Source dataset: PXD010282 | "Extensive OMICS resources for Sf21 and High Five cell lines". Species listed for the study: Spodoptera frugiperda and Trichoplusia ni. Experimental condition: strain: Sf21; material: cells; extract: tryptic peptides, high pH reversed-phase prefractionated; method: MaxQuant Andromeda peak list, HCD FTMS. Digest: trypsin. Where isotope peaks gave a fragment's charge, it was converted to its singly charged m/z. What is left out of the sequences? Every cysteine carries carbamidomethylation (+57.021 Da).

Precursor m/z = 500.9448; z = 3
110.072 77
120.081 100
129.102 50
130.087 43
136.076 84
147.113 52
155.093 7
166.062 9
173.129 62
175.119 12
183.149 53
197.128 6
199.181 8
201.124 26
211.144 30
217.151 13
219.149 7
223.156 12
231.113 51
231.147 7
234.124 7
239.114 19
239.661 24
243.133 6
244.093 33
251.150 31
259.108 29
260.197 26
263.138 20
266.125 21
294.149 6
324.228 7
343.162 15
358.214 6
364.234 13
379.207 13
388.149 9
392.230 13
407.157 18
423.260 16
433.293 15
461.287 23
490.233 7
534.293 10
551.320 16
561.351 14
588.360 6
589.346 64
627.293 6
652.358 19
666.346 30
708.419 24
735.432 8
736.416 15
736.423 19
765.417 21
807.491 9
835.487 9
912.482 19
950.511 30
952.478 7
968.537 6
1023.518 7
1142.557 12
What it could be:
- PLLHQFVDQYLK | 99%
Bond coverage: 10 of 11 | Neutral mass: 1499.813 Da
Matched peaks:
immonium H	110.07
immonium F	120.08
y1-H2O	129.10
y1-NH3	130.09
immonium Y	136.08
y1	147.11
a2	183.15
b2	211.14
internal LH-CO	223.16
b4^2	231.15
internal DQ	244.09
internal LH	251.15
y2	260.20
internal HQ	266.13
b3	324.23
internal VDQ	343.16
internal LLH	364.23
internal LHQ	379.21
internal DQY	407.16
y3	423.26
a4	433.29
b4	461.29
internal QFVD	490.23
y4-NH3	534.29
y4	551.32
a5	561.35
b5	589.35
y5	666.35
a6	708.42
b6	736.42
y6	765.42
a7	807.49
b7	835.49
y7	912.48
b8	950.51
y8-NH3	1023.52